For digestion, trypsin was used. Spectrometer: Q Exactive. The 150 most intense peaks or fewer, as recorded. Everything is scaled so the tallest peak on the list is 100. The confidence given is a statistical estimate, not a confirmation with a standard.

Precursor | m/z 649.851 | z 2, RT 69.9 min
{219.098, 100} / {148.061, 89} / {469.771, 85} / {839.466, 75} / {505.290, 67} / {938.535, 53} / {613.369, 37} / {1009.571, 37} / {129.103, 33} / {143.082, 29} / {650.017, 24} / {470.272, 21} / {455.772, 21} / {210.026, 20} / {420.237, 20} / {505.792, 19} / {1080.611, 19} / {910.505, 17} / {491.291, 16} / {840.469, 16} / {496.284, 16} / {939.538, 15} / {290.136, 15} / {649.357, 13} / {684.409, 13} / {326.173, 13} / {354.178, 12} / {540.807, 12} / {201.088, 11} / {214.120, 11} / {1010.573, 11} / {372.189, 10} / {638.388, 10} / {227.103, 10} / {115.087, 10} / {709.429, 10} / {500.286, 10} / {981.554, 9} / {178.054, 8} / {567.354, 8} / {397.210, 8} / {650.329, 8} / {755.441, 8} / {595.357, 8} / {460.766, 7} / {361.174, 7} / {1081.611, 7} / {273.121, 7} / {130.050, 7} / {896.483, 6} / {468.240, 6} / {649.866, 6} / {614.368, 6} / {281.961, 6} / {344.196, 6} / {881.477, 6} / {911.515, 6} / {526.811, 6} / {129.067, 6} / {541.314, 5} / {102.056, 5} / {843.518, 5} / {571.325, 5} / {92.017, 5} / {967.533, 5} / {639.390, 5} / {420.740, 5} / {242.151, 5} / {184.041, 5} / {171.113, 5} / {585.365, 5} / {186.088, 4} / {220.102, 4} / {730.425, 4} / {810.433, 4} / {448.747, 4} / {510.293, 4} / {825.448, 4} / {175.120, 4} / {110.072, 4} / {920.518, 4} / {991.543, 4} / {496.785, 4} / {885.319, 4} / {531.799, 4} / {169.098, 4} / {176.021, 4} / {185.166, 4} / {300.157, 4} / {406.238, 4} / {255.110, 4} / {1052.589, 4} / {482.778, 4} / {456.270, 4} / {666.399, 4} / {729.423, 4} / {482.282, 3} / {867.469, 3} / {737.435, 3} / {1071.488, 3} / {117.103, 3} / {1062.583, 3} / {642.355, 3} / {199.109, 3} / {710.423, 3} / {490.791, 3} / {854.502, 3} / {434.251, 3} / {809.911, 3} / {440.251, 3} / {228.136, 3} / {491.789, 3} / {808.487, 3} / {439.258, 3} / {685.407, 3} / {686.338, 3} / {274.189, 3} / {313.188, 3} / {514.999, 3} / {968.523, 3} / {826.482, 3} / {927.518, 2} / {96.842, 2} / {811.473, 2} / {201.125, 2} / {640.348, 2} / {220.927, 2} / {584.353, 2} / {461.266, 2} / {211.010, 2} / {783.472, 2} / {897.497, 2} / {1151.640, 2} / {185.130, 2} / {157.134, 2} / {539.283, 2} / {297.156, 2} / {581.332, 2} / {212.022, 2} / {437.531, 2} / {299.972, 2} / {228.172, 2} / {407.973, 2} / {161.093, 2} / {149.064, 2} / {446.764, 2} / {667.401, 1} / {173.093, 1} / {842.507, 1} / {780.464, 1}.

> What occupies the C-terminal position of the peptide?
Glutamate, symbol E.

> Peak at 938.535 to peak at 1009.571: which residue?
Between the peaks lies a gap of 71.036, matching alanine (A), for which the residue mass is 71.037.

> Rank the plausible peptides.
* AGGSVKLPEVAAAE (prob. 0.99)

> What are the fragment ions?
102.06 is imm E | 115.09 is int(AA-CO) | 129.07 is b2 | 130.05 is y1-H2O | 143.08 is int(AA) | 148.06 is y1 | 149.06 is y1 13C | 171.11 is int(VA) | 186.09 is b3 | 199.11 is int(PE-CO) | 201.09 is y2-H2O | 214.12 is int(AAA) | 219.10 is y2 | 220.10 is y2 13C | 227.10 is int(PE) | 228.17 is int(VK) | 242.15 is int(VAA) | 255.11 is b4-H2O | 273.12 is b4 | 290.14 is y3 | 300.16 is int(EVA) | 313.19 is int(VAAA) | 326.17 is int(PEV) | 344.20 is a5 | 354.18 is b5-H2O | 361.17 is y4 | 372.19 is b5 | 397.21 is int(PEVA) | 420.24 is b9(2+) | 420.74 is b9(2+) 13C | 439.26 is int(LPEV) | 460.77 is b10-H2O(2+) | 461.27 is b10-H2O(2+) 13C | 469.77 is b10(2+) | 470.27 is b10(2+) 13C | 496.28 is b11-H2O(2+) | 496.79 is b11-H2O(2+) 13C | 500.29 is b6 | 505.29 is b11(2+) | 505.79 is b11(2+) 13C | 531.80 is b12-H2O(2+) | 539.28 is int(PEVAAA) | 540.81 is b12(2+) | 541.31 is b12(2+) 13C | 595.36 is b7-H2O | 613.37 is b7 | 614.37 is b7 13C | 686.34 is y7 | 710.42 is b8 | 811.47 is a9 | 839.47 is b9 | 840.47 is b9 13C | 920.52 is b10-H2O | 927.52 is y9 | 938.54 is b10 | 939.54 is b10 13C | 1009.57 is b11 | 1010.57 is b11 13C | 1080.61 is b12 | 1081.61 is b12 13C | 1151.64 is b13

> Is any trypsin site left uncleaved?
1, on the C-terminal side of K6.

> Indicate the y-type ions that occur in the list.
y1, y2, y3, y4, y7 and y9.

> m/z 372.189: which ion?
m/z 372.189 corresponds to b5, i.e. the first 5 residues (AGGSV), charge 1+.